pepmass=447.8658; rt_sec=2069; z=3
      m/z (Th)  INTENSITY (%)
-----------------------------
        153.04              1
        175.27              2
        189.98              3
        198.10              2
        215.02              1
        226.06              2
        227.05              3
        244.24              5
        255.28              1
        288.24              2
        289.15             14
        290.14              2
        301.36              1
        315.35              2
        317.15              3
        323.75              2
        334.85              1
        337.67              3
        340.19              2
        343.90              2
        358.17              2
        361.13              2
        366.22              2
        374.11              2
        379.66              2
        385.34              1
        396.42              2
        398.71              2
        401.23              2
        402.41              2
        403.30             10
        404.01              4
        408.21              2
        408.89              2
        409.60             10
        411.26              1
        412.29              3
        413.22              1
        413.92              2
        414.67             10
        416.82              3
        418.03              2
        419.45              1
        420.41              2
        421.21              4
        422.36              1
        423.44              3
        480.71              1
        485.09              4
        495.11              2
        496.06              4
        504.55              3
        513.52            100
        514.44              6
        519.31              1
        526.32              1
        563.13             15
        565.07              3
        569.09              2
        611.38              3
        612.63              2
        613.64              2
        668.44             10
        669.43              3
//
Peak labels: 611.38 = y4; 668.44 = y5; 403.30 = y6²⁺; 513.52 = y8²⁺; 563.13 = y9²⁺; 317.15 = b2; 374.11 = b3; 337.67 = b5²⁺; 289.15 = a2; 669.43 = y5 isotope
Proposed sequence: (+57.02)-C(+57.02)VGYHGYC(+57.02)IR
Estimated confidence: fairly confident, 90%
Lower-ranked matches: none
PTMs: carbamidomethylation on the N-terminus, carbamidomethylation on C1 and carbamidomethylation on C8; Elemental formula: C57H84N18O16S2; Calculated monoisotopic mass: 1340.5754 Da; Error: +0.1 ppm; Matched intensity: 55%; Bond coverage: 6 of 9; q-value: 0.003; Observed mass: 1340.576 Da

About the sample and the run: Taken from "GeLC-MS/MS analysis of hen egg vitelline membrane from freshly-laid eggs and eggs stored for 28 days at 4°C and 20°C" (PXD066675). organism=Gallus gallus. The study asks how the proteome of the hen egg vitelline membrane changes during 28 days of egg storage at 4 °C and at 20 °C. Membranes from freshly laid eggs and from stored eggs were pooled (six pools of four eggs per condition) and analysed by label-free GeLC-MS/MS in technical triplicate. The sample: strain: Lohmann Tradition laying hens; material: egg vitelline membrane; time: 28 days storage; treatment: storage at 4 °C. The digestion used trypsin. These spectra were measured on LTQ Orbitrap Velos. Fragment masses are of low resolution, good to about 0.5 m/z.